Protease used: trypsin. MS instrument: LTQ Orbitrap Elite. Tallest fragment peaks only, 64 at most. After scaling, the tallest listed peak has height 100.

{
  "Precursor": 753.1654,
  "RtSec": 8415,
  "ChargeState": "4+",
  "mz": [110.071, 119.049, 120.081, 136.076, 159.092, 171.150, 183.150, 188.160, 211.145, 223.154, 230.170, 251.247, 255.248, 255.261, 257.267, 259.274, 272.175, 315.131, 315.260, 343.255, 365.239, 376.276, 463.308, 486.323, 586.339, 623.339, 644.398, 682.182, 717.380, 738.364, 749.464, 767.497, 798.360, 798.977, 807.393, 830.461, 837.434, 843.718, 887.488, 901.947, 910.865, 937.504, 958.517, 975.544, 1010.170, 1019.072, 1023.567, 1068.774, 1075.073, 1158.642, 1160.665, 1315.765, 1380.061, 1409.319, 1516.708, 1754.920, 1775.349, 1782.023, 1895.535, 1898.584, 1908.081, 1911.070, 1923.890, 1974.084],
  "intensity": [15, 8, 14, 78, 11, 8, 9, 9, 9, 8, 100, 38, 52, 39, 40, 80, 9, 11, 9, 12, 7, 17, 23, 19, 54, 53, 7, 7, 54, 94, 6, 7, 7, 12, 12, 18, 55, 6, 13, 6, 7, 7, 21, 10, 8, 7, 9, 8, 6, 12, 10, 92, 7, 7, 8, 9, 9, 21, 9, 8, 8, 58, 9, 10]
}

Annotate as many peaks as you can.
- 376.276: y1
- 463.308: y2
- 623.339: y3
- 738.364: y4
- 837.434: y5
- 343.255: b1
- 586.339: b3
- 717.380: b4
- 830.461: b5
- 887.488: b6
- 958.517: b7
- 1315.765: b8
- 798.977: b11(2+)
- 1782.023: b13
- 1911.070: b14
- 223.154: y2-H2O(2+)
- 315.260: a1
- 183.150: internal-PL-CO
- 211.145: internal-PL
- 315.131: internal-QGE
- 486.323: internal-GAK(+229.16)
- 136.076: immonium Y
- 230.170: intact tag

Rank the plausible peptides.
(+229.16)-LNEMIGAK(+229.16)PLAQGEYVVDC(+57.02)SK(+229.16) (0.99)